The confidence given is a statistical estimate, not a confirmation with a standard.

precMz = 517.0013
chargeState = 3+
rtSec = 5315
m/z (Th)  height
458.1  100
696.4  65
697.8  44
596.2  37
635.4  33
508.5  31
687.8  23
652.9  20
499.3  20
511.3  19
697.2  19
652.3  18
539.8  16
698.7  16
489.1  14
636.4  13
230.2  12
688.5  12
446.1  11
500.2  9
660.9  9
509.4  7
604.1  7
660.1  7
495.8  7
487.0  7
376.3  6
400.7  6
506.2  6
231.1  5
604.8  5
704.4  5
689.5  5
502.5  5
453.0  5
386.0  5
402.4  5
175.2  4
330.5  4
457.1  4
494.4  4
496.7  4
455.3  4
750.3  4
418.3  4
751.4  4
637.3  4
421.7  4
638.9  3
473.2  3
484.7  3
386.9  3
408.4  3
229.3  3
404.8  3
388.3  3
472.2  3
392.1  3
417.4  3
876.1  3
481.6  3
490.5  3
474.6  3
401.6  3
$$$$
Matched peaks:
mz,ion
175.2,y1+
458.1,b4++
472.2,y4+
511.3,p-H2O+++
539.8,b5++
596.2,b6++
604.1,y8++
635.4,y5+
636.4,y5+ M+1
652.9,b7++
687.8,b8++
750.3,y6+
ID: (tmt)-LK(tmt)VDYLIAR
Chance of being right: 99%
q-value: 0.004
Order not fixed by the main ion series: K2-V3

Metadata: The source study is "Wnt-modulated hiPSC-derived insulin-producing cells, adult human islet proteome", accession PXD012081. Source organism: Homo sapiens. Experimental condition: run type: fraction series; material: hiPSC-derived pancreatic endocrine cells and adult pancreatic islets (mixed in TMT pool); extract: basic pH reversed-phase peptide fraction. Proteins were subjected to digestion with trypsin. Which instrument and fragmentation? Orbitrap Fusion and CID. MS2 resolution: low (0.5 m/z tolerance).